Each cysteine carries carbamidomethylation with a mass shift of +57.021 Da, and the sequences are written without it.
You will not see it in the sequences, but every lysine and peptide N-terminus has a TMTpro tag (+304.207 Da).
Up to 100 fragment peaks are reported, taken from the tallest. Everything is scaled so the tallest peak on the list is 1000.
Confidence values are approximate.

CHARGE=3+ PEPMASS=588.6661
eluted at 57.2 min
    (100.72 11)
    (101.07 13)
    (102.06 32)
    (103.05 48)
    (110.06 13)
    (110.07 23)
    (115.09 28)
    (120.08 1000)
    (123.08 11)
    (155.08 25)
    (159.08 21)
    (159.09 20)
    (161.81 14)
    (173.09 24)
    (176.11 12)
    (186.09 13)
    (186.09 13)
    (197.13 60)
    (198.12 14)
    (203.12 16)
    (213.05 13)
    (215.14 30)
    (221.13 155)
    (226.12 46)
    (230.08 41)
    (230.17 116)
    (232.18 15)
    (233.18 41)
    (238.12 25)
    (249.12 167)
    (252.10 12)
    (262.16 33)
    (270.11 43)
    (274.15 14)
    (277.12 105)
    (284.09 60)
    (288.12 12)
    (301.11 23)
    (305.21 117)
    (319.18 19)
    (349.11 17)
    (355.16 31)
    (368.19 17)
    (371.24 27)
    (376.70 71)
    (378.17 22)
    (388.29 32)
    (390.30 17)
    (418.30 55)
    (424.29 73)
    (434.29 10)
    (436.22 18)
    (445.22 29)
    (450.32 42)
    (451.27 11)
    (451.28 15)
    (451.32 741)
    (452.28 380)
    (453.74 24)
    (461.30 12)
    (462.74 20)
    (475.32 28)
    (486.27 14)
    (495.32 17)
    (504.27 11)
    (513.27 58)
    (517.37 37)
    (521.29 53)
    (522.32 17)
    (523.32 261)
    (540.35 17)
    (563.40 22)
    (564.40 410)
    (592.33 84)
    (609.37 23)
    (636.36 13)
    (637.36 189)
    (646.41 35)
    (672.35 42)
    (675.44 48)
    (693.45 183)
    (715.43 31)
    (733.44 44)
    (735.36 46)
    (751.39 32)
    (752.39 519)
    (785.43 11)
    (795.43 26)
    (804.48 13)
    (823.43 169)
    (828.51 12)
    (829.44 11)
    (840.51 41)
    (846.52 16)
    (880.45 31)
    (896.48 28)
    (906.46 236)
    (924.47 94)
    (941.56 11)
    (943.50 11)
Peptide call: FANDATFEIK
Assignment confidence: confident
Molecular formula: C69[13C]14H128N14[15N]4O23
Share of listed intensity explained: 74%
Cleavages seen: 9 of 9
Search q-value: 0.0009
Termini: one end was not made by the enzyme
Fragment matches: Imm-F at 120.08, y1 at 451.32, b4 at 752.39, y2 at 564.40, b1 at 452.28, b2 at 523.32, b6-H2O at 906.46, b3 at 637.36, y3 at 693.45, b5 at 823.43, int. TF at 249.12, int. TF-CO at 221.13, intact tag at 305.21, int. FE at 277.12, b6 at 924.47, a1 at 424.29, y3-H2O at 675.44, b4-NH3 at 735.36, int. DAT-H2O at 270.11, y4 at 840.51, int. ND at 230.08, Imm-E at 102.06, a6 at 896.48, a5 at 795.43, int. AT-H2O at 155.08, int. AT at 173.09, int. AND at 301.11, a3 at 609.37, int. TFE at 378.17, a2 at 495.32, int. AN at 186.09, int. DAT at 288.12, y5 at 941.56, y1-NH3 at 434.29

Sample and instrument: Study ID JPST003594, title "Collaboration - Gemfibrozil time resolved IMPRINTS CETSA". Species of origin: Homo sapiens. Sample details: strain: PC3; fraction: 12. Peptides were generated by digestion with trypsin. Spectra from Q Exactive, fragmentation method HCD.